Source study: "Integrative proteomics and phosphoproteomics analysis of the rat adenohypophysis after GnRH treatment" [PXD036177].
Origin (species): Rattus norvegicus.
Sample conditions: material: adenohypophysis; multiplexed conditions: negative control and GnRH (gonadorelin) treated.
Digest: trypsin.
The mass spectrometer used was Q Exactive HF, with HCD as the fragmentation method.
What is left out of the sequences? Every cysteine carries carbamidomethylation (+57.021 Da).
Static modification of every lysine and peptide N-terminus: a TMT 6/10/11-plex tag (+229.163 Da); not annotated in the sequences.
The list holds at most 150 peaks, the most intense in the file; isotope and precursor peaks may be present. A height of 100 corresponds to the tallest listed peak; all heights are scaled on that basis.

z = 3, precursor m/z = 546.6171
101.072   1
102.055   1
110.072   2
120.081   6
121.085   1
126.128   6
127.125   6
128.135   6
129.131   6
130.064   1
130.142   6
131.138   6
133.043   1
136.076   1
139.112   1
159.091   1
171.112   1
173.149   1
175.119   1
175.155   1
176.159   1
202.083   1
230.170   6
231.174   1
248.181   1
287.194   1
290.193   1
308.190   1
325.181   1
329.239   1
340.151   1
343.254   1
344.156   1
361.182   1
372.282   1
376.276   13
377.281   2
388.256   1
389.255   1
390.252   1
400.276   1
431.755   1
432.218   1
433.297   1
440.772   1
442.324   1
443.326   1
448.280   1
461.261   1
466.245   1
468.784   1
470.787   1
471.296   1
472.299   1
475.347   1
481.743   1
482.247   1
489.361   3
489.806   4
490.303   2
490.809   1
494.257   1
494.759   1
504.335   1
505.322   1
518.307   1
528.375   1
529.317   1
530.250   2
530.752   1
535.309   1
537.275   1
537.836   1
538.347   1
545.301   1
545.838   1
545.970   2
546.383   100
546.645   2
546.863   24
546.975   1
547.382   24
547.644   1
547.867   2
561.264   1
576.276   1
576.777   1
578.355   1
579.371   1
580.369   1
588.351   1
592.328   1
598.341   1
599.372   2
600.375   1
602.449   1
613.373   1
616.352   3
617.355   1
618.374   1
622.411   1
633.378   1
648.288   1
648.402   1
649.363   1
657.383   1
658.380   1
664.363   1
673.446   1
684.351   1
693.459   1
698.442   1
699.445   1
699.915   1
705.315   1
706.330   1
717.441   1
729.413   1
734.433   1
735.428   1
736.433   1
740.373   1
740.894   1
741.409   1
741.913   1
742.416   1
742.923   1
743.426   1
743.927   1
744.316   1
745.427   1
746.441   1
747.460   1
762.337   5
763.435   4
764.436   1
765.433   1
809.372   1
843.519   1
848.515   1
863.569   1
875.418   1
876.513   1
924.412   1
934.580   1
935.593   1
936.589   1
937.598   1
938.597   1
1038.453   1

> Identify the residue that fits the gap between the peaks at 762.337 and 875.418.
That is a gap of 113.081, so it matches leucine or isoleucine (L/I) (residue mass 113.084).

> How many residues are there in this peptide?
14 residues long.

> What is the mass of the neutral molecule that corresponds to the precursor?
It is 1636.829 Da, since (m/z − 1.00728) × 3 gives that value.

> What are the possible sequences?
LEGSFLGGSEAGER
ID confidence: 98%

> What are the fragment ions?
Imm-E: 102.055
Imm-F: 120.081
Imm-F+i: 121.085
reporter: 126.128
reporter: 127.125
reporter: 128.135
reporter: 129.131
reporter: 130.142
reporter: 131.138
y1: 175.119
internal GGS: 202.083
cleaved tag: 230.170
cleaved tag+i: 231.174
b1: 343.254
y3-NH3: 344.156
y3: 361.182
y4: 432.218
b3: 529.317
y5: 561.264
a4: 588.351
b4-H2O: 598.341
b4: 616.352
b4+i: 617.355
y6: 648.288
y7: 705.315
y8-H2O: 744.316
y8: 762.337
y9: 875.418
b6: 876.513
Apparently also in the isolation window: AIANVPPIQEK, 3+, precursor 546.67. Ions: y1 376.276, y2 505.322, b4 599.372, y3 633.378, b5 698.442, y5 843.519